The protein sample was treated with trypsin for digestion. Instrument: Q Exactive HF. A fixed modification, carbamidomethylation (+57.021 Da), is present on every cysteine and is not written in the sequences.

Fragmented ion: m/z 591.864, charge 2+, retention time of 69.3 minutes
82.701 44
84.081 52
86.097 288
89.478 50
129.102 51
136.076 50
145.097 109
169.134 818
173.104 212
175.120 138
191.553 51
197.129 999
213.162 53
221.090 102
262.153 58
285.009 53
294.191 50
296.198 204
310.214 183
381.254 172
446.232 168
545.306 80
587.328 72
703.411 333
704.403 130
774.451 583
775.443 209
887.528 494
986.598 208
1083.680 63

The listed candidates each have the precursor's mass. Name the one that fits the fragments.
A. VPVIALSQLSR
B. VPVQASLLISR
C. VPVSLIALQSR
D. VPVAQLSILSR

A (VPVIALSQLSR). b and y ions matched in the spectrum: 8 for A, 6 for B, 6 for C and 6 for D.

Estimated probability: 99%
What each peak is: 197.129 -> b2; 169.134 -> a2; 774.451 -> y7; 887.528 -> y8; 703.411 -> y6; 86.097 -> Imm-L/I; 986.598 -> y9; 296.198 -> b3; 310.214 -> int PVI; 175.120 -> y1; 262.153 -> y2; 213.162 -> int VI